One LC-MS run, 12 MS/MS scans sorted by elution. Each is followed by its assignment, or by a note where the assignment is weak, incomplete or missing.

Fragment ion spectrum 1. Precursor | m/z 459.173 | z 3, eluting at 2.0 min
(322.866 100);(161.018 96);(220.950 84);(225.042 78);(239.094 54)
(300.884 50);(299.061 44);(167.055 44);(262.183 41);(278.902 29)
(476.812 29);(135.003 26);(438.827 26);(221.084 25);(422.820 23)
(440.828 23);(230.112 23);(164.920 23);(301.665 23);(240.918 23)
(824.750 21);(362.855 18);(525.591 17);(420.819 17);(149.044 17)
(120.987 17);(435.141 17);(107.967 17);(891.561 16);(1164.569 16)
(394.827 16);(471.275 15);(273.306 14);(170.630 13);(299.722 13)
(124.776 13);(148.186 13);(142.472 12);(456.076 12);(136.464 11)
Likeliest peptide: unidentified

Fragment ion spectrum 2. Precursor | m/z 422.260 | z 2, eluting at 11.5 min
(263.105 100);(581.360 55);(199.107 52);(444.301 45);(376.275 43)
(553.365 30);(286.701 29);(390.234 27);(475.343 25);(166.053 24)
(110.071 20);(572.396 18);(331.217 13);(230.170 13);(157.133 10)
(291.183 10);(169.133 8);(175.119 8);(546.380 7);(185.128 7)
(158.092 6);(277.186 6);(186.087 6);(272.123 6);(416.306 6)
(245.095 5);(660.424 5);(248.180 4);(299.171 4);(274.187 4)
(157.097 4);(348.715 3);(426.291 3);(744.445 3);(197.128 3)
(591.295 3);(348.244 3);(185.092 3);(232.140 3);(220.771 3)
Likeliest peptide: no reliable match

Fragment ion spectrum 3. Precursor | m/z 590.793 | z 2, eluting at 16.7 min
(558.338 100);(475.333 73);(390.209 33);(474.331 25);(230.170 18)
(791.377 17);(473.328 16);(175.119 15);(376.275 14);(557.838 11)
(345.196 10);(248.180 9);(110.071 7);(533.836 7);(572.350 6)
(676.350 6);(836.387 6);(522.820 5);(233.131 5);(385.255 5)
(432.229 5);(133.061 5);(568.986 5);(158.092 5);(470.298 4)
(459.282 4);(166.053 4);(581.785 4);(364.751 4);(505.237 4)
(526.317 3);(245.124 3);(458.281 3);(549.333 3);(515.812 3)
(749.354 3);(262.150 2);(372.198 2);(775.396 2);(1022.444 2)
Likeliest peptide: unidentified

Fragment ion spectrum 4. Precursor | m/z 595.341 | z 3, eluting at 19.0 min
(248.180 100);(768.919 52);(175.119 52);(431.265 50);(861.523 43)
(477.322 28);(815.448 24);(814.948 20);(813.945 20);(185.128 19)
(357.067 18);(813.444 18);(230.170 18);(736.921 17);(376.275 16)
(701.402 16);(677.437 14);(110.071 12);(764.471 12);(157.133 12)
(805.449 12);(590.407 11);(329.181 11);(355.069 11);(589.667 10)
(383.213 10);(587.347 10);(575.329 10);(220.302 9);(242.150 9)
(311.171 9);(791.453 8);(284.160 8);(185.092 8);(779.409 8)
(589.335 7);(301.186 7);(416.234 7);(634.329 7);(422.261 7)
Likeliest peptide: no peptide assigned

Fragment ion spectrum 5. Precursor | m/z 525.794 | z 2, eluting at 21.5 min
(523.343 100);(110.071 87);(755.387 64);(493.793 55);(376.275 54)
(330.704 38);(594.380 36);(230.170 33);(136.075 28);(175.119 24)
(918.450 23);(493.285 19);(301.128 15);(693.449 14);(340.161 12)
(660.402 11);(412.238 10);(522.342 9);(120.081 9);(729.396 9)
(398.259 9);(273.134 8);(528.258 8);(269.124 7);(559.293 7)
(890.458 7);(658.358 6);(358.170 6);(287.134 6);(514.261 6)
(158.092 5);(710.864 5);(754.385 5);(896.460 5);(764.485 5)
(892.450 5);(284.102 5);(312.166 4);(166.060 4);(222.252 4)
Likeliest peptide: (+229.16)-EAEVAFR
Estimated confidence: 70%
Fragment assignments: {"230.17": "intact tag", "175.12": "y(1)", "412.24": "b(2)-H2O", "120.08": "immonium F", "729.40": "b(5)", "559.29": "b(3)", "658.36": "b(4)", "158.09": "y(1)-NH3"}

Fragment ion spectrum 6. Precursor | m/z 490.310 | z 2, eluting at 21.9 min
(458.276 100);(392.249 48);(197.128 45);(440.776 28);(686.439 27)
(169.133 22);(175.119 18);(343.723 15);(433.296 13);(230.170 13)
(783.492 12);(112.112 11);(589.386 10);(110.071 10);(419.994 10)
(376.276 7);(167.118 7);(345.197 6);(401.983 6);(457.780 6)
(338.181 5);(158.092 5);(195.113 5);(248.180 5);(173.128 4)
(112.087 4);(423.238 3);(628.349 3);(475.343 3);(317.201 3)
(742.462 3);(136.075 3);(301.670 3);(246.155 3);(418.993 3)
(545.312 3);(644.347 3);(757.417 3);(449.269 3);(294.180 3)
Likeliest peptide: no peptide assigned

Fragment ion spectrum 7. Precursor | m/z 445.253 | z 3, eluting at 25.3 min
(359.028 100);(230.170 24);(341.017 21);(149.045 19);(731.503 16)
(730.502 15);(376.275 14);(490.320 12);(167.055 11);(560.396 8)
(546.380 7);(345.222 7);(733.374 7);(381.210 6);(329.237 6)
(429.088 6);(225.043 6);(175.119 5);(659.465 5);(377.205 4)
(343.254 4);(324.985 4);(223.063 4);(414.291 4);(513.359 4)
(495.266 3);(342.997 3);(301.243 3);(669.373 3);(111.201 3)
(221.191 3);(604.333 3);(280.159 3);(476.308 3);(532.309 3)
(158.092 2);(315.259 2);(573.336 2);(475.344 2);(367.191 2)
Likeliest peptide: (+229.16)-RYPDLDGLR
Estimated confidence: 50%
Fragment assignments: {"230.17": "intact tag", "345.22": "y(3)", "381.21": "b(4)(2+)", "175.12": "y(1)", "495.27": "b(6)(2+)", "532.31": "b(2)-NH3", "158.09": "y(1)-NH3", "573.34": "y(5)"}

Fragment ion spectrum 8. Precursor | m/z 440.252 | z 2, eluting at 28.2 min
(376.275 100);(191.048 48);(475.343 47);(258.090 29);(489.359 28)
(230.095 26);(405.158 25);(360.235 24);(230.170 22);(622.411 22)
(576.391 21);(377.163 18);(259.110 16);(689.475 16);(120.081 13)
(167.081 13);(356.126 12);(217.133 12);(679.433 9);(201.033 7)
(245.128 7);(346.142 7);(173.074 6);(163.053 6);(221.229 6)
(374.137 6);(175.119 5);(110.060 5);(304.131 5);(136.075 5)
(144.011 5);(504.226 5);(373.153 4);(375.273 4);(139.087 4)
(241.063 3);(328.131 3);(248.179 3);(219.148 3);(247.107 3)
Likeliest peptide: no reliable match

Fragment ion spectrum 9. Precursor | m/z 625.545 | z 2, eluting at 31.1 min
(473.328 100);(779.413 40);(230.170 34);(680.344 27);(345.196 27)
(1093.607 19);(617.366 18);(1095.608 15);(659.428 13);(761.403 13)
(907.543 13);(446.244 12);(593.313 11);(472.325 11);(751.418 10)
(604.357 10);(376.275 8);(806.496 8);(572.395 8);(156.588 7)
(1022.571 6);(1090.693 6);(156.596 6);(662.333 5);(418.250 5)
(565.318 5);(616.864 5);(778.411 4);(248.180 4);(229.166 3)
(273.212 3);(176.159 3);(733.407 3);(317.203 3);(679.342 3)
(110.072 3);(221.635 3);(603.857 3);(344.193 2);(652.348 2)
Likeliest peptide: not identified
Several fragments fit a peptide of similar m/z: (+229.16)-DTFSVPK(+229.16) (2+), giving y(1) 376.28, b(2) 446.24, y(2) 473.33, y(3) 572.40, b(3) 593.31, y(4) 659.43, b(4) 680.34, b(5) 779.41, y(5) 806.50, y(6) 907.54

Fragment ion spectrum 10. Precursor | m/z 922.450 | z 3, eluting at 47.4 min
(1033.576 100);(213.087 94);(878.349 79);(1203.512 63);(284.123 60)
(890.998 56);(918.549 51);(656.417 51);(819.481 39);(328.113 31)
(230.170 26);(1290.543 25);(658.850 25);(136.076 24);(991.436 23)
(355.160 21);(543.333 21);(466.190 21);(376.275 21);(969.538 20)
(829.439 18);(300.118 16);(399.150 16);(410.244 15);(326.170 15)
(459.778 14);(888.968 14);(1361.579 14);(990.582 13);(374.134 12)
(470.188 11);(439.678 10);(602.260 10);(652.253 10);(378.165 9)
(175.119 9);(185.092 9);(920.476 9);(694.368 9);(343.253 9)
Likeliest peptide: unassigned

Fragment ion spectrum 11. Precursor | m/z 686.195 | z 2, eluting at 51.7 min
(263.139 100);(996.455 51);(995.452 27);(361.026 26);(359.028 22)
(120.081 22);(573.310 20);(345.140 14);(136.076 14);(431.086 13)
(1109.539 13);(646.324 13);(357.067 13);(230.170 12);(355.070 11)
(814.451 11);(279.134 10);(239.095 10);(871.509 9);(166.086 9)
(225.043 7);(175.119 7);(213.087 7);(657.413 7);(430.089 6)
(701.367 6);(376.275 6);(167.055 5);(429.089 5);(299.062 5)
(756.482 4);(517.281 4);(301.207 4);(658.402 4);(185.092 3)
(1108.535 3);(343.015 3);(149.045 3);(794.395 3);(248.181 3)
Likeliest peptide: unidentified

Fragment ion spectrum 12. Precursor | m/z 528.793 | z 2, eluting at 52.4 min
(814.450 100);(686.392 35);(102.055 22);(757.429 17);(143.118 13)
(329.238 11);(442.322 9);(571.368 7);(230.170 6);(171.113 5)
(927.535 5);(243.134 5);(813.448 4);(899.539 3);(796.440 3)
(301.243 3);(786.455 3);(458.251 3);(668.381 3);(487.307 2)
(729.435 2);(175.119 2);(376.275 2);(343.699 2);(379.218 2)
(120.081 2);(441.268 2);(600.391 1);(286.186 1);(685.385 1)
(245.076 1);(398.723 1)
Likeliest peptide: none found

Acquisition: Sample origin: Oceanidesulfovibrio marinus. Sample conditions: run type: fraction series; strain: CS1; material: cells. The digestion used trypsin. Fragment spectra were generated by HCD and measured on Q Exactive Plus.